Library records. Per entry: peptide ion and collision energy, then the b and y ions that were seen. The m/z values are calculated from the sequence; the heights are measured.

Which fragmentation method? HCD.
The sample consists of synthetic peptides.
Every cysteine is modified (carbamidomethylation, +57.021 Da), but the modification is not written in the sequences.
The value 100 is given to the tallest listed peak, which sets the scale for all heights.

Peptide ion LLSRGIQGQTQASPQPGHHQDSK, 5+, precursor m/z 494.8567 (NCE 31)
565.771	100.0 <y10++>
905.422	84.6 <y8>
453.215	56.8 <y8++>
234.145	41.3 <y2>
609.286	32.6 <y11++>
644.805	29.5 <y12++>
377.516	22.7 <y10+++>
768.473	21.3 <b7>
527.804	20.6 <b10++>
614.289	18.8 <y5>
227.175	17.1 <b2>
640.414	14.5 <b6>
527.330	14.3 <b5>
953.553	11.4 <b9>
627.352	10.3 <b12++>
384.740	8.3 <b7++>
591.833	8.1 <b11++>
825.494	7.0 <b8>
517.244	6.5 <y9++>
147.113	6.5 <y1>
751.348	6.2 <y6>
406.527	6.2 <y11+++>
549.261	5.9 <y15+++>
349.172	5.7 <y3>
413.251	5.5 <b8++>
759.358	5.5 <y14++>
808.370	5.4 <y7>
376.178	4.1 <y6++>
1130.534	3.9 <y10>
470.309	2.5 <b4>
302.479	2.1 <y8+++>
307.648	1.6 <y5++>

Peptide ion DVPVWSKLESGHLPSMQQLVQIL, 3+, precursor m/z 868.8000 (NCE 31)
1010.501	100.0 <b18++>
245.186	63.5 <y2>
1067.043	54.1 <b19++>
1180.607	42.5 <b21++>
946.472	33.3 <b17++>
1116.578	32.7 <b20++>
132.102	24.4 <y1>
373.245	20.4 <y3>
597.303	19.3 <b5>
312.155	17.0 <b3>
882.443	16.9 <b16++>
411.224	16.8 <b4>
215.103	16.7 <b2>
724.880	15.6 <b13++>
668.338	15.5 <b12++>
840.443	12.0 <y15++>
816.923	10.1 <b15++>
1448.753	7.1 <b13>
925.514	6.2 <b8>
732.406	6.0 <y13++>

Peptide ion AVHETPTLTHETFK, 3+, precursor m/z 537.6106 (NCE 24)
720.859	100.0 <y12++>
652.330	61.3 <y11++>
661.330	52.3 <y5>
762.378	49.0 <y6>
308.172	47.5 <b3>
147.113	40.0 <y1>
587.809	37.1 <y10++>
732.859	36.4 <b13++>
659.325	33.4 <b12++>
171.113	28.9 <b2>
331.169	28.8 <y5++>
736.362	27.7 <b7>
381.693	24.5 <y6++>
849.446	22.6 <b8>
437.214	20.1 <b4>
524.271	18.6 <y4>
875.462	15.7 <y7>
544.280	15.5 <b10++>
438.235	14.2 <y7++>
608.801	12.0 <b11++>
395.229	11.6 <y3>
368.685	9.3 <b7++>
1073.563	8.8 <y9>
950.494	8.0 <b9>
294.181	7.2 <y2>
475.751	7.0 <b9++>

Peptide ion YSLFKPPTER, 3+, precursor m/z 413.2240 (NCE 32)
599.315	100.0 <y5>
300.161	22.8 <y5++>
502.262	19.6 <y4>
727.410	10.6 <y6>
175.119	9.5 <y1>
874.478	6.9 <y7>
364.208	5.7 <y6++>
251.103	5.1 <b2>
537.801	4.9 <y9++>
405.209	2.8 <y3>
251.635	2.1 <y4++>
437.743	1.5 <y7++>
494.285	1.4 <y8++>
304.162	1.1 <y2>

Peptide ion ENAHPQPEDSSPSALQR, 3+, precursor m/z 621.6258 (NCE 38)
671.383	100.0 <y6>
574.331	54.2 <y5>
336.195	25.8 <y6++>
677.300	23.8 <b6>
452.189	23.0 <b4>
487.299	20.5 <y4>
175.119	15.6 <y1>
845.448	11.6 <y8>
758.416	11.0 <y7>
416.262	10.7 <y3>
960.474	9.0 <y9>
303.178	6.3 <y2>
549.242	4.5 <b5>
1018.422	4.4 <b9>
903.396	3.3 <b8>
244.093	2.7 <b2>
1186.570	2.4 <y11>
1089.517	2.0 <y10>
1105.454	1.7 <b10>
315.130	1.5 <b3>
1192.487	1.2 <b11>
774.353	0.7 <b7>
379.711	0.5 <y7++>
593.789	0.5 <y11++>
509.715	0.4 <b9++>

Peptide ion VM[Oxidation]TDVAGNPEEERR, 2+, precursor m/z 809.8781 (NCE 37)
578.789	100.0 <y10++>
175.119	40.3 <y1>
331.220	21.0 <y2>
636.302	17.2 <y11++>
815.401	15.1 <y6>
1057.502	14.5 <y9>
247.111	14.1 <b2>
686.826	13.2 <y12++>
529.255	12.2 <y9++>
986.465	11.3 <y8>
460.263	11.0 <y3>
463.186	10.9 <b4>
493.736	10.4 <y8++>
589.305	8.9 <y4>
901.408	6.8 <b9>
465.225	5.6 <y7++>
1156.571	4.9 <y10>
1372.645	4.0 <y12>
348.159	3.6 <b3>
929.444	3.0 <y7>
760.344	2.8 <y13++>
1271.597	2.5 <y11>

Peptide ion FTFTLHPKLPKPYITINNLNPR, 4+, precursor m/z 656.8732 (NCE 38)
727.385	100.0 <y6>
941.516	81.5 <y8>
249.123	53.2 <b2>
613.342	39.9 <y5>
840.469	38.4 <y7>
272.172	37.7 <y2>
1314.716	34.9 <y11>
386.215	34.3 <y3>
1054.600	31.7 <y9>
499.299	30.4 <y4>
175.119	29.1 <y1>
471.262	24.7 <y8++>
939.552	21.1 <y16++>
1217.664	12.9 <y10>
657.862	11.6 <y11++>
770.436	9.6 <y13++>
1539.864	8.9 <y13>
747.382	8.4 <b6>
497.239	5.8 <b4>
704.411	5.6 <b12++>
826.472	5.0 <y21+++>
610.324	4.9 <b5>

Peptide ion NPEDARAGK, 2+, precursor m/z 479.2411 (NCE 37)
422.220	100.0 <y8++>
617.337	80.7 <y6>
746.379	65.3 <y7>
502.310	61.6 <y5>
843.432	28.7 <y8>
147.113	26.0 <y1>
431.272	8.1 <y4>
212.103	7.8 <b2>
275.171	7.0 <y3>
204.134	6.5 <y2>
251.658	4.7 <y5++>
373.693	4.3 <y7++>
341.146	2.4 <b3>
754.348	1.7 <b7>
456.173	0.9 <b4>
309.172	0.9 <y6++>

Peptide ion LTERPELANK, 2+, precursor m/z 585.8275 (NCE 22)
910.499	100.0 <b8>
147.113	83.2 <y1>
261.156	73.5 <y2>
1024.542	72.5 <b9>
839.462	47.7 <b7>
445.277	43.0 <y4>
726.378	38.3 <b6>
512.775	21.4 <b9++>
332.193	18.6 <y3>
414.240	18.2 <y7++>
500.283	17.1 <b4>
671.372	16.8 <y6>
215.139	16.5 <b2>

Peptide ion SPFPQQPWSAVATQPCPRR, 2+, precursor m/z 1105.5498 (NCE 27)
939.973	100.0 <y16++>
1013.507	58.2 <y17++>
175.119	32.3 <y1>
1525.743	26.5 <b14>
1525.769	26.5 <y13>
685.330	22.3 <b6>
1062.034	17.1 <y18++>
827.418	16.4 <y14++>
763.388	12.1 <y13++>
985.500	11.0 <y8>
968.462	10.3 <b8>
557.272	10.0 <b5>

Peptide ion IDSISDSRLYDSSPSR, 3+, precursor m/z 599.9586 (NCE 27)
785.379	100.0 <y14++>
685.321	83.7 <y12++>
842.892	73.7 <y15++>
229.118	35.3 <b2>
584.291	25.1 <y10++>
741.863	16.1 <y13++>
533.268	15.0 <y5>
316.150	10.2 <b3>
641.805	8.4 <y11++>
648.295	5.7 <y6>
924.442	5.5 <y8>
359.204	4.4 <y3>
175.119	3.7 <y1>
676.820	2.8 <b12++>
987.511	2.2 <b9>

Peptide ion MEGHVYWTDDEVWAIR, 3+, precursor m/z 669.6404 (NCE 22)
545.319	100.0 <y4>
682.267	55.9 <b11++>
644.388	35.1 <y5>
359.240	27.9 <y3>
617.745	27.4 <b10++>
731.801	25.6 <b12++>
1363.526	24.7 <b11>
1003.484	21.6 <y8>
717.302	17.7 <b6>
560.232	17.7 <b9++>
903.382	17.4 <b7>
175.119	16.2 <y1>
273.163	15.1 <y4++>
888.457	15.0 <y7>
1462.594	12.9 <b12>
773.430	11.0 <y6>
1104.532	10.5 <y9>
322.698	10.5 <y5++>
502.718	9.5 <b8++>
938.437	8.7 <y15++>
288.203	8.6 <y2>
1119.456	5.0 <b9>
554.239	4.9 <b5>
860.359	4.5 <b14++>
1234.483	4.3 <b10>
452.195	3.6 <b7++>
552.770	3.4 <y9++>
261.090	3.3 <b2>